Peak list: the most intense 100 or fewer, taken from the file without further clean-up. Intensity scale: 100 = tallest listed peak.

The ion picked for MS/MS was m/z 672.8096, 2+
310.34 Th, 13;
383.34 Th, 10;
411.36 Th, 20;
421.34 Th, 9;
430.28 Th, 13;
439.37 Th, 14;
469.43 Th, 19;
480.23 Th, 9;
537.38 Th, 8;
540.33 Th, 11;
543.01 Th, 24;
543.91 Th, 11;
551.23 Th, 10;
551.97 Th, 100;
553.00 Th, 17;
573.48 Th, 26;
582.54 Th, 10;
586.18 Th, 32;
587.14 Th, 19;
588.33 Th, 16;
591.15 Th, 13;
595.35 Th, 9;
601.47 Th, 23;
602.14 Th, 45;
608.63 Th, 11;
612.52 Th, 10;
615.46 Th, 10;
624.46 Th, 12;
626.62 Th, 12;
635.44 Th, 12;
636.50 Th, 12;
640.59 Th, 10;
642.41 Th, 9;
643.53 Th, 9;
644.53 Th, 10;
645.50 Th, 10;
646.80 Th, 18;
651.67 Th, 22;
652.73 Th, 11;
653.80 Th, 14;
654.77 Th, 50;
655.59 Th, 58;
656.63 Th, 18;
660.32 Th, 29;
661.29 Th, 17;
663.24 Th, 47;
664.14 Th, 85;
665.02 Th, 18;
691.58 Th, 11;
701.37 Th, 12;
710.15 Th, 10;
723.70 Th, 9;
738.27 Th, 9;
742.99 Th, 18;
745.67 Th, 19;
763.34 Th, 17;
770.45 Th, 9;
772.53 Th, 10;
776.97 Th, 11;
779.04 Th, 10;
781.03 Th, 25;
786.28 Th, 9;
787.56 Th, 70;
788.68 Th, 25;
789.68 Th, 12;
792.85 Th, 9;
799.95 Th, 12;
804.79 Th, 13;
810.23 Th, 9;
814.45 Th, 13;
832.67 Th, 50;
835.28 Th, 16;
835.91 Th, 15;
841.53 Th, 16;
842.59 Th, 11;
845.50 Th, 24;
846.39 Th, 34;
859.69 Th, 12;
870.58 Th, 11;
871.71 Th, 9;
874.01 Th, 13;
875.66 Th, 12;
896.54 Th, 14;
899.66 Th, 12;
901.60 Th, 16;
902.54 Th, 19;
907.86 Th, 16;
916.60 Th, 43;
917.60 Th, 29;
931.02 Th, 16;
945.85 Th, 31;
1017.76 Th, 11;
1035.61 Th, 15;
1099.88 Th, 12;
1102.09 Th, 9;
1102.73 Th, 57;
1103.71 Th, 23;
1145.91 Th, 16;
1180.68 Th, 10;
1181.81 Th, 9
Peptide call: EIWENSFEYK
Reliability: almost certain
Modified residues: none
Calculated monoisotopic mass: 1343.6034 Da
Precursor error: +0.9 ppm
Intensity explained: 28%
Fragment assignments:
310.34 → y(2)
411.36 → b(3)-H2O
439.37 → y(3)
540.33 → b(4)-H2O
551.97 → y(8)++
586.18 → y(4)
664.14 → precursor-H2O++
787.56 → y(6)
788.68 → y(6) isotope
916.60 → y(7)
917.60 → y(7) isotope
1035.61 → b(8)
1102.73 → y(8)
1103.71 → y(8) isotope
1180.68 → b(9)-H2O

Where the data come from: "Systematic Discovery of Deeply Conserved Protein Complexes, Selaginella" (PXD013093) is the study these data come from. In terms of species, the sample is from Selaginella moellendorffii. Recorded for this sample: run type: fraction series; material: green tissue; extract: native protein extract, size exclusion chromatography; fraction: SEC fraction 06. Proteins were proteolysed with trypsin. Instrument | Orbitrap Fusion Lumos. Fragment m/z values are accurate only to about 0.5.